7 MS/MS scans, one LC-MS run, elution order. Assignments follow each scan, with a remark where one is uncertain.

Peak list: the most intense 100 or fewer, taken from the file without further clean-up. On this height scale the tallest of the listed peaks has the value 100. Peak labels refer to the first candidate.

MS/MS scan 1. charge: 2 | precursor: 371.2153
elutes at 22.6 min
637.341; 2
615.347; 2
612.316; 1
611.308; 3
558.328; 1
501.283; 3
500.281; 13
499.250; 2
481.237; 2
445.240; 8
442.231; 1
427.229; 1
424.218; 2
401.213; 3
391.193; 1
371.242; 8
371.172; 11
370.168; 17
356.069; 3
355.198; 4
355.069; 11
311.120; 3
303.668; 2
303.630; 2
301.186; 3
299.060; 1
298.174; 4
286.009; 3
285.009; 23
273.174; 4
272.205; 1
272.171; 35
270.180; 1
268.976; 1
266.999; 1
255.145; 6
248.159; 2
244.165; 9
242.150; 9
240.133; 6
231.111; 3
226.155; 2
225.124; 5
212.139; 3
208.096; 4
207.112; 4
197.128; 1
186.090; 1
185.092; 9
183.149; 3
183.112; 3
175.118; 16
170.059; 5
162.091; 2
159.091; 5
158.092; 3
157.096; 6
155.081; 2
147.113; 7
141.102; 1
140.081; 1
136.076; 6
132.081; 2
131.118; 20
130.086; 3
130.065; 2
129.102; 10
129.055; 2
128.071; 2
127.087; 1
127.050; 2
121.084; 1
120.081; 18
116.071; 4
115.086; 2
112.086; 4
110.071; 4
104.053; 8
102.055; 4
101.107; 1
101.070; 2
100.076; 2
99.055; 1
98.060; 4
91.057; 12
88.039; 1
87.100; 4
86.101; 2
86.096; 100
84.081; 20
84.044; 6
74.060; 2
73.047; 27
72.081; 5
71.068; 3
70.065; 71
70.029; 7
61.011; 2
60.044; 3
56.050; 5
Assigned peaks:
175.118  y1 +R
272.171  y2 +P
401.213  y3 +E
500.281  y4 +V
242.150  b3 +VAA
158.092  y1-NH3
255.145  y2-NH3
70.065  imm(P)
72.081  imm(V)
84.044  imm(E-H2O)
102.055  imm(E)
112.086  imm(R-NH3)
71.068  imm(P) M+1
273.174  y2 M+1
501.283  y4 M+1
Best hit: VAAVEPR, probability 55%; alternatively GLALDPR, probability 40%
Neutral mass: 740.416 Da

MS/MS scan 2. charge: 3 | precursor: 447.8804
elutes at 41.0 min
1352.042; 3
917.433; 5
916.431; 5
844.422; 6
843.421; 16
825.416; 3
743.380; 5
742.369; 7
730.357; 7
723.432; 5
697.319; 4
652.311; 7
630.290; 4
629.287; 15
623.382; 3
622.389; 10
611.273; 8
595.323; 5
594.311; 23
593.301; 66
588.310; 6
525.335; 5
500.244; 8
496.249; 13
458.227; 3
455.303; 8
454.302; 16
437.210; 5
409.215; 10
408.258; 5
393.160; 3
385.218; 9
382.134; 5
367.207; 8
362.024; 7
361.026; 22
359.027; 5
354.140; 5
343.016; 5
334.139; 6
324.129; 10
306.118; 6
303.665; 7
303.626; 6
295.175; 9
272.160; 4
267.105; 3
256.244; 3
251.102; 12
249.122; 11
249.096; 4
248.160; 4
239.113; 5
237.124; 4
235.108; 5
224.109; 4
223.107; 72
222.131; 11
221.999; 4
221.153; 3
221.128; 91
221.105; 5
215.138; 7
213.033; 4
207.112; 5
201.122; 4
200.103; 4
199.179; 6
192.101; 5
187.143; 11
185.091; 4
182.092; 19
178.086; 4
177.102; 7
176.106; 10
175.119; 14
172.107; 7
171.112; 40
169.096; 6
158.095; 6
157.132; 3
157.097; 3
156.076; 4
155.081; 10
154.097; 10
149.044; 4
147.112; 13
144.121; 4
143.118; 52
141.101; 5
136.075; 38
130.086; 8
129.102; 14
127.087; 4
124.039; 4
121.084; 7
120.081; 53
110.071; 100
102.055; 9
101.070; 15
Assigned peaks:
147.112  y1 +K
248.160  y2 +T
385.218  y3 +H
500.244  y4 +D
629.287  y5 +E
742.369  y6 +L
843.421  y7 +T
249.122  b2 +TF
129.102  y1-H2O
130.086  y1-NH3
367.207  y3-H2O
611.273  y5-H2O
221.128  a2
354.140  DHT internal
382.134  EDH internal
102.055  imm(E)
110.071  imm(H)
120.081  imm(F)
136.075  imm(Y)
121.084  imm(F) M+1
222.131  a2 M+1
630.290  y5 M+1
844.422  y7 M+1
Best hit: TFSYTLEDHTK, probability 99%
Theoretical neutral mass: 1340.6248 Da; Protein: Kelch-like ECH-associated protein 1 (KEAP1, Q14145); Neutral mass: 1340.619 Da
Further peaks fit a co-eluting peptide: AVTPAPPIK/2 at m/z 447.28, with b2 171.112, b3 272.160, y4 454.302, y5 525.335, y6 622.389, y7 723.432

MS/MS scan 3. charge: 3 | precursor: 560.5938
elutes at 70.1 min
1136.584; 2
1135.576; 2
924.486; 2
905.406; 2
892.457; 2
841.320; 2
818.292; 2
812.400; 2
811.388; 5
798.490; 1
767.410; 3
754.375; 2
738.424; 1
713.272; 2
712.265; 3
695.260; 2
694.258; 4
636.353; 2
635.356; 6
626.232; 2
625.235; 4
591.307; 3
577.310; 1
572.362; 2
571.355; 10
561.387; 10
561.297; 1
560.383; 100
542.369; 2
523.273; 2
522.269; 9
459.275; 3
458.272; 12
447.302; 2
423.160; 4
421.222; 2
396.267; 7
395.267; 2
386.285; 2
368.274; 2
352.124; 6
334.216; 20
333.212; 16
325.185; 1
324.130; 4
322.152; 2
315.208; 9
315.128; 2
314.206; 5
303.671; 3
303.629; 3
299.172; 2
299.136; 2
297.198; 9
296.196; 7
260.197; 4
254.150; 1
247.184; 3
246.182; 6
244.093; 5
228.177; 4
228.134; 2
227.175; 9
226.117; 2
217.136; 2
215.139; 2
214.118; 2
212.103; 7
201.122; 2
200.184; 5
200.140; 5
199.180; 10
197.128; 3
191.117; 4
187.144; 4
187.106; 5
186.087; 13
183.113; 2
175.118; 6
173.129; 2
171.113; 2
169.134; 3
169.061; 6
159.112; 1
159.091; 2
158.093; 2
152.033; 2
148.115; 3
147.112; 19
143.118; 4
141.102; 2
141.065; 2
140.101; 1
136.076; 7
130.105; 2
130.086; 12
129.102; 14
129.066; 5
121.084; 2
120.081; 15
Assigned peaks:
175.118  y1 +R
322.152  y2 +M[Oxidation]
421.222  y3 +V
522.269  y4 +T
635.356  y5 +L
129.066  b2 +AG
244.093  b3 +D
818.292  b8
158.093  y1-NH3
458.272  y4-CH4SO
571.355  y5-CH4SO
459.275  y4-CH4SO M+1
523.273  y4 M+1
572.362  y5-CH4SO M+1
Best hit: AGDMENAENILTVM[Oxidation]R, probability 90%
Theoretical neutral mass: 1678.7655 Da; Protein: Leucine-rich PPR motif-containing protein, mitochondrial (LRPPRC, P42704); Neutral mass: 1678.760 Da

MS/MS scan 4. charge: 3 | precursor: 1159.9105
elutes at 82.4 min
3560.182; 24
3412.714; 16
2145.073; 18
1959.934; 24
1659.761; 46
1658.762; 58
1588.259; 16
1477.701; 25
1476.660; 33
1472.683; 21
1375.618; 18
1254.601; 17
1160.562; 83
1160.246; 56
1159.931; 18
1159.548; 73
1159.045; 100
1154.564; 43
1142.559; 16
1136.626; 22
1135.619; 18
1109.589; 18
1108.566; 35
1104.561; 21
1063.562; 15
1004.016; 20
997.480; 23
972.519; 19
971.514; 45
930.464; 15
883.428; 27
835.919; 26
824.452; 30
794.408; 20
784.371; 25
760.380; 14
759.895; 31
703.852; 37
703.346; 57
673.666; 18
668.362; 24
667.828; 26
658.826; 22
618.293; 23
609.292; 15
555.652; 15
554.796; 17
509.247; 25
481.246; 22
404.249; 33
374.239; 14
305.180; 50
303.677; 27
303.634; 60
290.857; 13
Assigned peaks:
305.180  y3 +GTK
404.249  y4 +V
668.362  y6 +TY
824.452  y8 +GV
971.514  y9 +F
1108.566  y10 +H
554.796  y10++
1472.683  y13 +SNY
1658.762  y15 +GE
1959.934  y18 +STI
509.247  b5
784.371  b7 +FQ
883.428  b8 +V
997.480  b9 +N
618.293  b11++ +HT
667.828  b12++ +V
703.346  b13++ +A
759.895  b14++ +L
1254.601  y11-NH3
609.292  b11-H2O++
658.826  b12-H2O++
794.408  b15-H2O++
930.464  b18-NH3++
481.246  a5
703.852  b13++ M+1
972.519  y9 M+1
1659.761  y15 M+1
Best hit: GLSNHFQVNHTVALSTIGESNYHFGVTYVGTK, probability 90%
Theoretical neutral mass: 3476.7113 Da; Protein: Mitochondrial import receptor subunit TOM40 homolog (TOMM40, O96008); Neutral mass: 3476.710 Da

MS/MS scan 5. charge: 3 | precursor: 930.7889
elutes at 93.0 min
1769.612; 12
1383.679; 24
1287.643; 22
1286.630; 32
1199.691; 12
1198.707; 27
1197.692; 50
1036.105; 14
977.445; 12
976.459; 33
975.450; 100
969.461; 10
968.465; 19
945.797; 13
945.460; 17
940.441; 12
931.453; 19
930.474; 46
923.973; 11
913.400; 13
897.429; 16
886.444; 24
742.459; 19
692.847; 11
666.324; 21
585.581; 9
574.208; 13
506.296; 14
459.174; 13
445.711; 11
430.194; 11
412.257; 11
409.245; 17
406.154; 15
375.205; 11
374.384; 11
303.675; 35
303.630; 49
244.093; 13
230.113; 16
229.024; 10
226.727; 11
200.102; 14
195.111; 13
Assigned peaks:
666.324  y6
975.450  y9 +PPD
1286.630  y12 +PTI
1383.679  y13 +P
574.208  b6
897.429  b9 +PIL
968.465  b10 +A
409.245  PPTI internal
506.296  PPPTI internal
969.461  b10 M+1
976.459  y9 M+1
1287.643  y12 M+1
Best hit: AGSNEDPILAPSGTPPPTIPPDETFGGR, probability 90%
Theoretical neutral mass: 2789.3508 Da; Protein: Proline-, glutamic acid- and leucine-rich protein 1 (PELP1, Q8IZL8); Neutral mass: 2789.345 Da

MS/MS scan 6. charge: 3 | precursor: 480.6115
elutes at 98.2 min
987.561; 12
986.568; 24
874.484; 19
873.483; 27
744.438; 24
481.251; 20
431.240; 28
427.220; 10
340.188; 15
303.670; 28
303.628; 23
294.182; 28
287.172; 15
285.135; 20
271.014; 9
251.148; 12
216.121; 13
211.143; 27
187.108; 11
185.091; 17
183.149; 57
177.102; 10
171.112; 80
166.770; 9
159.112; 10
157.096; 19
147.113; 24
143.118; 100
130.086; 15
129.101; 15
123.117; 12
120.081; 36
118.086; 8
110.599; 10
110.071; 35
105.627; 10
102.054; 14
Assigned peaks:
147.113  y1 +K
294.182  y2 +F
431.240  y3 +H
216.121  y3++
744.438  y6 +SLI
873.483  y7 +E
986.568  y8 +L
171.112  b2 +VA
129.101  y1-H2O
130.086  y1-NH3
143.118  a2
157.096  SP-CO internal
159.112  VS-CO internal
183.149  PL-CO internal
185.091  SP internal
187.108  VS internal
211.143  PL internal
251.148  IH internal
285.135  HF internal
340.188  PLE internal
427.220  SPLE internal
102.054  imm(E)
110.071  imm(H)
120.081  imm(F)
874.484  y7 M+1
Best hit: VAVSPLESLIHFK, probability 99%
Theoretical neutral mass: 1438.8184 Da; Protein: C2 domain-containing protein 3 (C2CD3, Q4AC94); Neutral mass: 1438.813 Da

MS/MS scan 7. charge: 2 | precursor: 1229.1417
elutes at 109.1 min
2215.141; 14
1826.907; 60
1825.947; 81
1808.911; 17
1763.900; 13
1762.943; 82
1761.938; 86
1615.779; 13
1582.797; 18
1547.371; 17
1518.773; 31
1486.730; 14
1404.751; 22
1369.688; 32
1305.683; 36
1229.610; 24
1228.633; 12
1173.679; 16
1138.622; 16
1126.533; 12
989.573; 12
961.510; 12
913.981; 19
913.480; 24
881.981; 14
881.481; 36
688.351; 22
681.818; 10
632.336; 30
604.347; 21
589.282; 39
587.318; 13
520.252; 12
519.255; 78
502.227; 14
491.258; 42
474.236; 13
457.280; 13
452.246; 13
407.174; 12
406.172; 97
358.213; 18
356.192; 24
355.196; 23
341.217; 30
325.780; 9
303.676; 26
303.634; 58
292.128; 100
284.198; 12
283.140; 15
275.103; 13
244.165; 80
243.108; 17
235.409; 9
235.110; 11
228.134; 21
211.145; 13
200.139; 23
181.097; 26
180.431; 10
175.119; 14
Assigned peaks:
244.165  y2 +PK
589.282  y5 +SEE
688.351  y6 +V
1369.688  y12
1825.947  y16
913.480  y16++
292.128  b2 +YQ
406.172  b3 +N
519.255  b4 +L
632.336  b5 +L
355.196  y3-H2O
1305.683  y12-CH4SO
1404.751  y13-CH4SO
1808.911  y16-NH3
881.481  y16-CH4SO++
961.510  y17-NH3++
275.103  b2-NH3
502.227  b4-NH3
491.258  a4
604.347  a5
200.139  NL-CO internal
211.145  LP internal
228.134  NL internal
243.108  QN internal
341.217  NLL internal
356.192  QNL internal
358.213  PLF internal
457.280  PLFV internal
407.174  b3 M+1
881.981  y16-CH4SO++ M+1
913.981  y16++ M+1
Best hit: YQNLLPLFVGHNM[Oxidation]LLVSEEPK, probability 90%
Theoretical neutral mass: 2456.2774 Da; Protein: Large ribosomal subunit protein uL10m (MRPL10, Q7Z7H8); Neutral mass: 2456.269 Da

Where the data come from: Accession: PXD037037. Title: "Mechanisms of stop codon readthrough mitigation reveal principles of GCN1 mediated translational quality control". The study's record names Caenorhabditis elegans and Homo sapiens. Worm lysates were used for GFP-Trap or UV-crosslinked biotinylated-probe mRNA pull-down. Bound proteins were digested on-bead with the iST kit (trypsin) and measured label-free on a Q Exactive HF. Protease: trypsin. For these measurements the instrument was Q Exactive HF and fragmentation was done by HCD.